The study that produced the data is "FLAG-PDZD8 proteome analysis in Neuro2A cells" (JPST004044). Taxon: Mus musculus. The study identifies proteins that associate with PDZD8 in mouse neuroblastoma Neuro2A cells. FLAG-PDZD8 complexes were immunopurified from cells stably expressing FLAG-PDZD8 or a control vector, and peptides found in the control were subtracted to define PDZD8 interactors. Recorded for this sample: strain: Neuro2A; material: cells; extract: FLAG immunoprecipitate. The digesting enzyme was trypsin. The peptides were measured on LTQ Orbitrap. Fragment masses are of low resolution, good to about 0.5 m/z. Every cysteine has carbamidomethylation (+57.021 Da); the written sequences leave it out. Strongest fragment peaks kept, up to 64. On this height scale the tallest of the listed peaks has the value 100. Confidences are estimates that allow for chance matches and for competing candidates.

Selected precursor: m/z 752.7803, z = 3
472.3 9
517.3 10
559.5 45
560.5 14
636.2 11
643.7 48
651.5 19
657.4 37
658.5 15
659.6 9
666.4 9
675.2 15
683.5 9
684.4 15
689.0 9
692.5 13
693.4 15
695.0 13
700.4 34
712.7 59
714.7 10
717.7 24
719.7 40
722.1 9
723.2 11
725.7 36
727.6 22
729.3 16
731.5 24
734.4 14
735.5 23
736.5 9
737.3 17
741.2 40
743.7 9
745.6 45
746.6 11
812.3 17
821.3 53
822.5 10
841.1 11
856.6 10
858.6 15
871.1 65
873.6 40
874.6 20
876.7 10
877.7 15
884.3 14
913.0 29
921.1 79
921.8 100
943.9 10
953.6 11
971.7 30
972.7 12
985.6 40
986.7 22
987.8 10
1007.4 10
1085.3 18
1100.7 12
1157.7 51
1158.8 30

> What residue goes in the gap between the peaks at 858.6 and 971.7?
The step is 113.1; leucine or isoleucine (L/I) has residue mass 113.1 and matches it.

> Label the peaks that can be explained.
559.5 y5, 658.5 y6 +V, 745.6 y7 +S, 873.6 y8 +Q, 986.7 y9 +L, 1100.7 y10 +N, 1157.7 y11 +G, 643.7 y12²⁺ +K, 700.4 y13²⁺ +I, 821.3 y15²⁺ +EL, 921.1 y17²⁺ +TV, 1085.3 y20²⁺ +SIK, 517.3 b5, 858.6 b8 +VEL, 971.7 b9 +I, 636.2 b12²⁺ +KGN, 692.5 b13²⁺ +L, 856.6 y8-NH3, 953.6 b9-H2O, 657.4 y18³⁺ or b19³⁺, 727.6 y7-H2O or b7-H2O, 560.5 y5 13C, 746.6 y7 13C, 874.6 y8 13C, 972.7 b9 13C, 987.8 y9 13C, 1158.8 y11 13C

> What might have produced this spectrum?
SSIKTVELIKGNLQSVGLTLR - confident, 99%

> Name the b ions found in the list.
b5, b8, b9, b12 and b13.